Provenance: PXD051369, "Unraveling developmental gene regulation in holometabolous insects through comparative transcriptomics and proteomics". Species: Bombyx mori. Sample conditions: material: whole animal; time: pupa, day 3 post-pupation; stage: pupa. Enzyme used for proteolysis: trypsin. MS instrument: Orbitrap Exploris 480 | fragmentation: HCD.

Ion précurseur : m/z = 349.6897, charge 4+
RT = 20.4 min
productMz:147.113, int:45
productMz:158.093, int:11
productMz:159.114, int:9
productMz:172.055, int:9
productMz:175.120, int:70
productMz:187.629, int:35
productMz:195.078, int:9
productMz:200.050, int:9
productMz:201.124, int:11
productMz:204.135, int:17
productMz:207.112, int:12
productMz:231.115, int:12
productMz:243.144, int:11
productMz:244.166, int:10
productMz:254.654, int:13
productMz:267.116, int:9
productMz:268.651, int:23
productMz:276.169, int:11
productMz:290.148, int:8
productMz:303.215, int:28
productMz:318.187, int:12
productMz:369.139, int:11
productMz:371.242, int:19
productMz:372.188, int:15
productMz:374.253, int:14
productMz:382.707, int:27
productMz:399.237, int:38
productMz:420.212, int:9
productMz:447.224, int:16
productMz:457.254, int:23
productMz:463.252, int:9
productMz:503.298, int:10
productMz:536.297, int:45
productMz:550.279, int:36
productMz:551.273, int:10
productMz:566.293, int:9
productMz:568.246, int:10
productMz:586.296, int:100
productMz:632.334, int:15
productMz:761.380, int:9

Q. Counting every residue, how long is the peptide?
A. 11 amino acid residues.

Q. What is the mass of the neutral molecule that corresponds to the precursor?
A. 1394.730 Da, obtained as 4 × (m/z − 1.00728).

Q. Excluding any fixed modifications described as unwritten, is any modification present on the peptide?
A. No, none.

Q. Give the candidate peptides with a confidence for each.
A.
1. RLEHVEEEAKR, probability 99%

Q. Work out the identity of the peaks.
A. y1-NH3 (158.09), y1 (175.12), y3^2+ (187.63), y4-H2O^2+ (243.14), b4^2+ (268.65), y2 (303.22), b5^2+ (318.19), a3 (371.24), y6-H2O^2+ (372.19), y3 (374.25), b6^2+ (382.71), b3 (399.24), b7^2+ (447.22), y4 (503.30), b4 (536.30), y5 (632.33), y6 (761.38)

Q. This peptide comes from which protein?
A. Peptidase S1 domain-containing protein (A0A8R1WNB9), residues 387 to 397 (not unique: other genes encoding it, 1).

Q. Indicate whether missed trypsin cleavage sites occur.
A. 2 (after R1 and K10).

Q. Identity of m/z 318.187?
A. The ion at m/z 318.187 is b5^2+, corresponding to the first 5 residues (RLEHV), charge 2+.

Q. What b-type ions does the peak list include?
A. b3, b4, b5, b6 and b7.